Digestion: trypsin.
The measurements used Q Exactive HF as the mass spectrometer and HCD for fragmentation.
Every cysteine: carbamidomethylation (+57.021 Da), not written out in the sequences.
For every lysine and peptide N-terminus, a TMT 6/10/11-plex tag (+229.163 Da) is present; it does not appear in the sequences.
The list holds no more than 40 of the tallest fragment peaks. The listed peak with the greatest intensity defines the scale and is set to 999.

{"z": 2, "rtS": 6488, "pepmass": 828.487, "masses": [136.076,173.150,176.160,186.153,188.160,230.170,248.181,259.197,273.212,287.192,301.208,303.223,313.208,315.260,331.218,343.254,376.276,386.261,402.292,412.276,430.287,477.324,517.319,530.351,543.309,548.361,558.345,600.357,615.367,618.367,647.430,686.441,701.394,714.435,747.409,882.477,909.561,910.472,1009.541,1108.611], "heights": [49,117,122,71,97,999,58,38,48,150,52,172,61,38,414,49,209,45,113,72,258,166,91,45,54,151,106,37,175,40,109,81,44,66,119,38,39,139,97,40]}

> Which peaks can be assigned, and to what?
ion	m/z
y1 +K	376.276
y2 +T	477.324
y3 +A	548.361
y4 +V	647.430
y6 +YV	909.561
b1 +T	331.218
b2 +V	430.287
b3 +S	517.319
b4 +T	618.367
b5 +E	747.409
b6 +Y	910.472
b7 +V	1009.541
b8 +V	1108.611
y3-H2O	530.351
b2-H2O	412.276
b4-H2O	600.357
a1	303.223
a2	402.292
a6	882.477
imm. Y	136.076
cleaved tag	230.170

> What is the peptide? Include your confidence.
TVSTEYVVATK
Est. probability: 99%
Alternatives: nothing close

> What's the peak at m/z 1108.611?
m/z 1108.611 is labelled b8, which refers to the first 8 residues (TVSTEYVV), charge 1+.

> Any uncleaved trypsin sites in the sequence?
None were missed.